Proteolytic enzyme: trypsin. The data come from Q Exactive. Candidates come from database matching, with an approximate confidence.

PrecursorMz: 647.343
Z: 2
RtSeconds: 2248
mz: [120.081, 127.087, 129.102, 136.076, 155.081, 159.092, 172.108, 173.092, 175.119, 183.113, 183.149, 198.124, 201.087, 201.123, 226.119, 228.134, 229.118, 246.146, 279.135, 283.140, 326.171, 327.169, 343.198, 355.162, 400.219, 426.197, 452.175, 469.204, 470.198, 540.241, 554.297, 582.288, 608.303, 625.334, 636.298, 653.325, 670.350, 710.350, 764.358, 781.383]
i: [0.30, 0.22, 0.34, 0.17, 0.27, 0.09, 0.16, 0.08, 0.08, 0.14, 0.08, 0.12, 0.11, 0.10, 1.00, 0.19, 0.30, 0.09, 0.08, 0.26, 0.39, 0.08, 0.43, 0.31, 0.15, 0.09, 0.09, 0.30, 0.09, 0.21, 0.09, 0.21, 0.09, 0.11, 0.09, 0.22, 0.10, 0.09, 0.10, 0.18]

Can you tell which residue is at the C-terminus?
Valine, symbol V.

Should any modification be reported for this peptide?
None.

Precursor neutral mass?
It comes to 1292.671 Da, via (m/z − 1.00728) × 2.

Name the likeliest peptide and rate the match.
APQENIQLGPQV
Confidence: 99%

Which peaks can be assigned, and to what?
343.198 is y(3) | 326.171 is y(3)-NH3 | 355.162 is internal PQE | 229.118 is y(2)-NH3 | 469.204 is internal PQEN | 283.140 is internal GPQ | 653.325 is b(6) | 540.241 is b(5) | 582.288 is internal PQENI | 228.134 is y(2)-H2O | 781.383 is b(7) | 400.219 is y(4) | 625.334 is a(6) | 764.358 is b(7)-NH3 | 426.197 is b(4) | 246.146 is y(2) | 710.350 is internal PQENIQ | 636.298 is b(6)-NH3

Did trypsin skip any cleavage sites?
No, none.

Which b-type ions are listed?
b4, b5, b6 and b7.

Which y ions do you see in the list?
y2, y3 and y4.

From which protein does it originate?
40S ribosomal protein S14 (AA0117_g689, A0A177DVT1, Alternaria alternata), residues 10 to 21.